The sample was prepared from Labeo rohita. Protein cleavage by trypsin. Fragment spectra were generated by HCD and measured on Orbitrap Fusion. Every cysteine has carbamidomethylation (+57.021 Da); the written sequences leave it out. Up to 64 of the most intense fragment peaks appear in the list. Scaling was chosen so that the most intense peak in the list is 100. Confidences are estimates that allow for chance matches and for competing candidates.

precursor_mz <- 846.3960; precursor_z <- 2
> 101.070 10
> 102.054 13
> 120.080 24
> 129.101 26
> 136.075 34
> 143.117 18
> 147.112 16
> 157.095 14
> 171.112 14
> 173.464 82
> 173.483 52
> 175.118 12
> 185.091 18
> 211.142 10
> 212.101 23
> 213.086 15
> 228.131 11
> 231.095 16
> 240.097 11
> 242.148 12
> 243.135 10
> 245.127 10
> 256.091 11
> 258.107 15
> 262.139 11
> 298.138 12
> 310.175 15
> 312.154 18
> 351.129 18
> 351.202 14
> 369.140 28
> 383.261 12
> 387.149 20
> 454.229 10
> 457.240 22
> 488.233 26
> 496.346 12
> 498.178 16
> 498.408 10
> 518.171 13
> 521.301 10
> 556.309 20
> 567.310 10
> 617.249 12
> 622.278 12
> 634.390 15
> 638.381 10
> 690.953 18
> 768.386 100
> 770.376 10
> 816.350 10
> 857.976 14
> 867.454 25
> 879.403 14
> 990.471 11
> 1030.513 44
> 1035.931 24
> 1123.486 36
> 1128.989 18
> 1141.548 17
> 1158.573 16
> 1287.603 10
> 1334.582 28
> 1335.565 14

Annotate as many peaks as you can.
y1 +K = 147.112; y2 +Y = 310.175; y3 +F = 457.240; y4 +V = 556.309; y6 +PD = 768.386; y7 +V = 867.454; y8 +Y = 1030.513; y9 +Q = 1158.573; y1-H2O = 129.101; y9-NH3 = 1141.548; b4-H2O = 387.149; a1 = 102.054; internal VPD = 312.154; internal PDVFY = 622.278; imm Q = 101.070; imm F = 120.080; imm Y = 136.075

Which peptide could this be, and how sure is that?
ESSTEQYVPDVFYK
Estimated confidence: very strong

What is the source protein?
Nuclear protein localization protein 4 homolog (ROHU_030956, A0A498LR06), residues 479 to 492; it is shared, with other genes numbering 1.

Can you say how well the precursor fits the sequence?
That is an error of +2.8 ppm, since the calculated m/z is 846.3936.

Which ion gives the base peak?
The peak at m/z 768.386 belongs to y6, i.e. the last 6 residues (PDVFYK), charge 1+.

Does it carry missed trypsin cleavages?
None.